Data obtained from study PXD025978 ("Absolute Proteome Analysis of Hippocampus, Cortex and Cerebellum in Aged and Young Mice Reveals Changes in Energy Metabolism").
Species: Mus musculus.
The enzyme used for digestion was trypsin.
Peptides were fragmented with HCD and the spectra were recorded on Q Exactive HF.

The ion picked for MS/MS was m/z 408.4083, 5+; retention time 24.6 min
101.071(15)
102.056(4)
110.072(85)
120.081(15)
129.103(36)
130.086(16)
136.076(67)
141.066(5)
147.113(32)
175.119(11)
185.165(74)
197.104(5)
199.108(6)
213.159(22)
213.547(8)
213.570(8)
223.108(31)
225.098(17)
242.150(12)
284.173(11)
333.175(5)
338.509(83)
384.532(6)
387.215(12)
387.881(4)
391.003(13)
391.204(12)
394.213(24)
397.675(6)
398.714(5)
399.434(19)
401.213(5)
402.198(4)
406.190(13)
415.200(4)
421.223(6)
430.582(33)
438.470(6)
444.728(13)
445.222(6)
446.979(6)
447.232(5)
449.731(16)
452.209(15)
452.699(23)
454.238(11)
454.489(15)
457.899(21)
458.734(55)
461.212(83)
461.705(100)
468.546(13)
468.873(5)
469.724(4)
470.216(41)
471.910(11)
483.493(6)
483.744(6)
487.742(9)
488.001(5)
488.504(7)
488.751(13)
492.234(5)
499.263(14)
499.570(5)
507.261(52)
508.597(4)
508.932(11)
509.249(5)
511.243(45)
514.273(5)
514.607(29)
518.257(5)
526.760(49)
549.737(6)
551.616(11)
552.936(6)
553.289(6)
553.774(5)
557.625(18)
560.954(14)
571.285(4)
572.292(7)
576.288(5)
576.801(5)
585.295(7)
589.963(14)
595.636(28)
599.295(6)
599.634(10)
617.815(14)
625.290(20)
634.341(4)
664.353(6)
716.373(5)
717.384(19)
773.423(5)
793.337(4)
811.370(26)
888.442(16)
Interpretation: SHVFRFNHPEQARQER
Estimated probability: 0.90
Mods: none; Formula: C88H132N32O25; Intensity explained: 26%; Backbone bonds with an ion: 8 of 15; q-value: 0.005; Protein: Kinesin-like protein KIF1A (Kif1a, P33173); Stretches of unproven order: F4-N7, Q11-E15
Fragment assignments: 175.119 (y1) | 394.213 (y6^2) | 458.734 (y7^2) | 507.261 (y8^2) | 338.509 (y8^3) | 572.292 (y13^3) | 391.003 (y15^5) | 225.098 (b2) | 888.442 (b7) | 444.728 (b7^2) | 449.731 (y7-H2O^2) | 197.104 (a2) | 101.071 (imm Q) | 102.056 (imm E) | 110.072 (imm H) | 120.081 (imm F) | 391.204 (y15^5+i)